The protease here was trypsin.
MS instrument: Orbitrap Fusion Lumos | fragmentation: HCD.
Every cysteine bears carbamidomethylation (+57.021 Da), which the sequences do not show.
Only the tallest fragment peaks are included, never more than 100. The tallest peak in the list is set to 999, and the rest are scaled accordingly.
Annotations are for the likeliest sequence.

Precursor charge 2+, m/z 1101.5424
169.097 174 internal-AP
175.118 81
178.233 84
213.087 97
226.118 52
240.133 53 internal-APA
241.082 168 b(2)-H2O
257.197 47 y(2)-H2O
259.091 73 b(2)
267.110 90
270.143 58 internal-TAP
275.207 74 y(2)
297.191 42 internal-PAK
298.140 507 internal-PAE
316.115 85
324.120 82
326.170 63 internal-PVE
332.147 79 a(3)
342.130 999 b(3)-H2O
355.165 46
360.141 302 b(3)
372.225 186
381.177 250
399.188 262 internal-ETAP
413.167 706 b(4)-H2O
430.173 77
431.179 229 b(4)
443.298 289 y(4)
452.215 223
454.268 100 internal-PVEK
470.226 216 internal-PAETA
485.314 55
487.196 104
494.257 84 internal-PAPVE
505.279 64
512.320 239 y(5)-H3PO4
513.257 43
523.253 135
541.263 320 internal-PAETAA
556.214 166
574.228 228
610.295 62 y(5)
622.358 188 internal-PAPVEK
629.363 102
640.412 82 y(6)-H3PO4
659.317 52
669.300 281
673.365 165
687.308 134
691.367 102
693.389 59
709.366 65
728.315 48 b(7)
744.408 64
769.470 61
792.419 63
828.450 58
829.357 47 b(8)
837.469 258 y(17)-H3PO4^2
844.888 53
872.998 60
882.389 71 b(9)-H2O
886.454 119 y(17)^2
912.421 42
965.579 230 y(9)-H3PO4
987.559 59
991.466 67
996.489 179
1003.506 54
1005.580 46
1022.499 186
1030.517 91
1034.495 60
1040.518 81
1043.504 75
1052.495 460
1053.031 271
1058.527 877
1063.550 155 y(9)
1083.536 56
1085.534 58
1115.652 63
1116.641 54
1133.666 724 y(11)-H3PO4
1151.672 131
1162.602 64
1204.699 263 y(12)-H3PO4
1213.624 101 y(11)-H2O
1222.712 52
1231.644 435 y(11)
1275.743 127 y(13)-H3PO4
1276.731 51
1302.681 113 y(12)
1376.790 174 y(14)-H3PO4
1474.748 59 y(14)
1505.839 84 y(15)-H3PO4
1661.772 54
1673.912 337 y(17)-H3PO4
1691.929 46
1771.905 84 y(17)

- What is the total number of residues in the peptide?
  Residue count: 21.

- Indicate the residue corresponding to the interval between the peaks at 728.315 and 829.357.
  Delta = 101.042; match: threonine (T) (residue mass 101.048).

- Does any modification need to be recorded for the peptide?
  Yes. The peptide carries the following: acetylation on the N-terminus and phosphorylation on S17.

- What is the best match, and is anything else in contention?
  [+42.0106]-SETAPAETAAPAPVEKS[+79.9663]PAKK
Assignment confidence: near certain, 99%

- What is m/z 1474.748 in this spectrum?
  The m/z 1474.748 peak is y(14), meaning the last 14 residues (TAAPAPVEKSPAKK), charge 1+.

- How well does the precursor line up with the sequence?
  theoretical_mz=1101.5381; error=+3.9 ppm.

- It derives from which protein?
  Histone H1.5 (H1-5, P43276), residues 2 to 22 (not unique: other genes encoding it, 1).

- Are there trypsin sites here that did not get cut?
  The number of missed sites is 2: after K16 and K20.